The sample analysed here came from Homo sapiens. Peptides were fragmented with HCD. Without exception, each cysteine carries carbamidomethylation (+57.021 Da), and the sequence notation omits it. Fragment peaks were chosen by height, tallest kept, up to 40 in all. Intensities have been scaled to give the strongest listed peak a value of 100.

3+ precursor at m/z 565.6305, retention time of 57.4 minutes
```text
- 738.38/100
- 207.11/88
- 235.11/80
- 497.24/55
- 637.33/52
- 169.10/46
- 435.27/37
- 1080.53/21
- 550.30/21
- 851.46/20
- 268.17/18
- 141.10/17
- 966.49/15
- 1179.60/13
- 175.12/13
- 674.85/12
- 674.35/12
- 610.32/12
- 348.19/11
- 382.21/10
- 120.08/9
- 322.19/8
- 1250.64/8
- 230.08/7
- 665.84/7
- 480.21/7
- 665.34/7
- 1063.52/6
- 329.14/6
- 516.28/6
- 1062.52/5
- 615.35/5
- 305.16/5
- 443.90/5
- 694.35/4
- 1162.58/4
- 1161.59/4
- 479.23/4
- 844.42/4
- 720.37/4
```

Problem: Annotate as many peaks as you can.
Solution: 175.12 is y1 +R; 322.19 is y2 +F; 435.27 is y3 +L; 550.30 is y4 +D; 637.33 is y5 +S; 738.38 is y6 +T; 851.46 is y7 +L; 966.49 is y8 +D; 1080.53 is y9 +N; 1179.60 is y10 +V; 1250.64 is y11 +A; 674.35 is y12^2+ +P; 235.11 is b2 +SF; 348.19 is b3 +I; 516.28 is b5 +PA; 615.35 is b6 +V; 844.42 is b8 +ND; 305.16 is y2-NH3; 720.37 is y6-H2O; 1062.52 is y9-H2O; 1161.59 is y10-H2O; 665.34 is y12-H2O^2+; 665.84 is y12-NH3^2+; 207.11 is a2; 141.10 is PA-CO internal; 169.10 is PA internal; 230.08 is ND internal; 268.17 is PAV internal; 329.14 is VND internal; 382.21 is PAVN internal; 497.24 is PAVND internal; 610.32 is PAVNDL internal; 120.08 is immonium F; 674.85 is y12^2+ 13C; 1063.52 is y9-H2O 13C

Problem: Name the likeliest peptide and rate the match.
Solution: SFIPAVNDLTSDLFR (0.99)